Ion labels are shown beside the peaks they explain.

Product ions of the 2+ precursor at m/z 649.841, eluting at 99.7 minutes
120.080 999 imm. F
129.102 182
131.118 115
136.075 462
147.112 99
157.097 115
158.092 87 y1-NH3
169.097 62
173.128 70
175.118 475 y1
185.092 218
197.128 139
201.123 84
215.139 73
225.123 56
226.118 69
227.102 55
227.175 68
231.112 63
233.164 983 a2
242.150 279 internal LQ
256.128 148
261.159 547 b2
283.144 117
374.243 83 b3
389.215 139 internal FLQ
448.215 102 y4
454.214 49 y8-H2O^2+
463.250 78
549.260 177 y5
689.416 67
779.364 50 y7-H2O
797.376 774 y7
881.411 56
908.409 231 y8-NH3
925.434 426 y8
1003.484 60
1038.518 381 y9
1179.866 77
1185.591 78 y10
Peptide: LFLQFTTGTDR [99%]
Modified residues: none
Molecular formula: C59H91N15O18
Organism: Homo sapiens
Stretches of unproven order: F5-T6, G8-D10

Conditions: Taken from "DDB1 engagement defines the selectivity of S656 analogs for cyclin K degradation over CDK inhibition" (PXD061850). The biological source of the sample is Homo sapiens. Conditions of this sample: strain: OCI-AML5; material: cells. Protease used: trypsin. Instrument: Q Exactive HF, HCD.